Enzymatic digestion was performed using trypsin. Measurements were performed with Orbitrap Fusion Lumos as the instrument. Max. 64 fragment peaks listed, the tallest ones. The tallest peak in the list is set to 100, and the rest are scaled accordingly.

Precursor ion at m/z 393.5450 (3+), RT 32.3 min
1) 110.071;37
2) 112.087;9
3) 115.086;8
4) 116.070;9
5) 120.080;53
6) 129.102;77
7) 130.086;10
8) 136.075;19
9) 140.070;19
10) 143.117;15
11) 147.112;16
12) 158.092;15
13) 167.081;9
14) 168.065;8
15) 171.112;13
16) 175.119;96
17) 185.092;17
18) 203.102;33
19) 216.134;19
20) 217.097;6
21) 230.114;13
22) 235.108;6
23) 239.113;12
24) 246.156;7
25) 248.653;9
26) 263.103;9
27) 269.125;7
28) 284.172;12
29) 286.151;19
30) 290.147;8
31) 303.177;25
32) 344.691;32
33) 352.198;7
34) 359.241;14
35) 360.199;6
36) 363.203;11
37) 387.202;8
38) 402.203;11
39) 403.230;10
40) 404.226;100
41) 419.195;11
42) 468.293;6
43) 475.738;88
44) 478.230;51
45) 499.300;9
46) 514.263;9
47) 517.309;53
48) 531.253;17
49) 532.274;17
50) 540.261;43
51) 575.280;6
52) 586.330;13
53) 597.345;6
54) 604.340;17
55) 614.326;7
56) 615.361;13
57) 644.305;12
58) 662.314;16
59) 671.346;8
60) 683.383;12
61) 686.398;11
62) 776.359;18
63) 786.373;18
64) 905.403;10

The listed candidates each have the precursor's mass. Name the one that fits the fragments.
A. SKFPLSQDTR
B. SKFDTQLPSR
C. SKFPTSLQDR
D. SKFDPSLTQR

Candidate D. Matching the b and y ions to the spectrum gives 3 for A, 5 for B, 4 for C and 10 for D.

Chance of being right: 99%
Matched peaks: 404.226 y3 | 175.119 y1 | 120.080 imm F | 517.309 y4 | 478.230 b4 | 303.177 y2 | 216.134 b2 | 286.151 y2-NH3 | 185.092 int PS | 604.340 y5 | 662.314 b6 | 158.092 y1-NH3 | 230.114 int TQ | 586.330 y5-H2O | 683.383 y6-H2O | 644.305 b6-H2O | 363.203 b3 | 499.300 y4-H2O | 263.103 int FD | 167.081 int PS-H2O | 112.087 imm R-NH3 | 387.202 y3-NH3 | 235.108 int FD-CO | 575.280 b5